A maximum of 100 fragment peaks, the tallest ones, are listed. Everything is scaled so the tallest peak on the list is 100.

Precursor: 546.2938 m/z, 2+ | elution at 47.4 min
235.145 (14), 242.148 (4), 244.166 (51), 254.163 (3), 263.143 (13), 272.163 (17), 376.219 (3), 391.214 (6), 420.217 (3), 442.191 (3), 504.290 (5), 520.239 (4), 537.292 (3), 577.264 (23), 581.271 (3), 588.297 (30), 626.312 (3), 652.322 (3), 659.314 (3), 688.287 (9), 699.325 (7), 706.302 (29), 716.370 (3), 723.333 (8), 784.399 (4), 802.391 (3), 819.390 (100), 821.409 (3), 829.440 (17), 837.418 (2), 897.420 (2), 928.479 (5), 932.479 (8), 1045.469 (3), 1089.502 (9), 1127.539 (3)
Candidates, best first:
1) YVLQPASEGK (0.90)
Modifications: none
Mass error: +6.6 ppm
Intensity explained: 10%
Backbone bonds with an ion: 4 of 9
Precursor neutral mass: 1090.573 Da
Stretches of unproven order: Y1-V2, P5-A6, S7-K10
Peak assignments:
- 420.217: y4
- 716.370: y7
- 263.143: b2
- 504.290: b4
- 235.145: a2
- 537.292: p-18(2+)

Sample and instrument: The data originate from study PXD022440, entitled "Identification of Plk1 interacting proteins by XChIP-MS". This one is from Xenopus laevis. Recorded for this sample: material: chromatin immunoprecipitate from sperm nuclei replicated in egg extract; extract: formaldehyde cross-linked chromatin immunoprecipitation, in-gel tryptic digest. enzyme=trypsin. Spectra from TripleTOF 4600.